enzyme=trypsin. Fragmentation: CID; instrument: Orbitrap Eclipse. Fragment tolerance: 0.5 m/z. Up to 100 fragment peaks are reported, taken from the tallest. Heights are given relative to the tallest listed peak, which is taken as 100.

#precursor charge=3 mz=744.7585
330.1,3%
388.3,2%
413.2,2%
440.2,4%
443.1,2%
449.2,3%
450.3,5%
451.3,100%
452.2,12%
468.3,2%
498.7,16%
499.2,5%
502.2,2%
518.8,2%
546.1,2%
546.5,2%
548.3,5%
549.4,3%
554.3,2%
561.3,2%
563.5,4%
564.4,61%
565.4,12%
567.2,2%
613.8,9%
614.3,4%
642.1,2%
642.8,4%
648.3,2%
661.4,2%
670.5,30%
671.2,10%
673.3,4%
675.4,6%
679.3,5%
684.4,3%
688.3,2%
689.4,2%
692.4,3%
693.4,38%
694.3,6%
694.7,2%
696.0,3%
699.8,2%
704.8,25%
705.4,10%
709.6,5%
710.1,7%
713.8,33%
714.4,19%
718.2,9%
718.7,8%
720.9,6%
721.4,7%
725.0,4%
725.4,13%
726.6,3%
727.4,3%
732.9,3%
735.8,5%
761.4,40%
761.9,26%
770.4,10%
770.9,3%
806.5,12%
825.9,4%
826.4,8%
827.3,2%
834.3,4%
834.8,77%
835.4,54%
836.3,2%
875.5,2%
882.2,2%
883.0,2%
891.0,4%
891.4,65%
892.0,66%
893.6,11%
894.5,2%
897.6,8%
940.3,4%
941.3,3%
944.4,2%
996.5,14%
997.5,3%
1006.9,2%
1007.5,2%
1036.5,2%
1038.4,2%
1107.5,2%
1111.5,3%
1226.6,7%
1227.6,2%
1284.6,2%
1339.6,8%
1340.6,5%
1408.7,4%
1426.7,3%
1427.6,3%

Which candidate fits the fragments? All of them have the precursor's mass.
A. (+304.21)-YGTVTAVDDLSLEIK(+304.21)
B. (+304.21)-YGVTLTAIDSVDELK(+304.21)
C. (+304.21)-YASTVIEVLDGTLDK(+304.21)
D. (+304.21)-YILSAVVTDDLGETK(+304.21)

A
Tally of matched b and y ions: 17 for A, 6 for B, 6 for C and 7 for D.

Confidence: 0.99
Peak assignments:
451.3: y1
452.2: y1 isotope
468.3: b1
498.7: b7^2
564.4: y2
565.4: y2 isotope
613.8: b9^2
670.5: b10^2
675.4: y3-H2O
693.4: y3
694.3: y3 isotope
704.8: b11-H2O^2
713.8: b11^2
725.4: b4
761.4: b12-H2O^2
770.4: b12^2
806.5: y4
825.9: b13-H2O^2
826.4: b5
827.3: b5 isotope
834.8: b13^2
891.4: b14^2
893.6: y5
894.5: y5 isotope
897.6: b6
996.5: b7
997.5: b7 isotope
1111.5: b8
1226.6: b9
1227.6: b9 isotope
1339.6: b10
1340.6: b10 isotope
1408.7: b11-H2O
1426.7: b11
1427.6: b11 isotope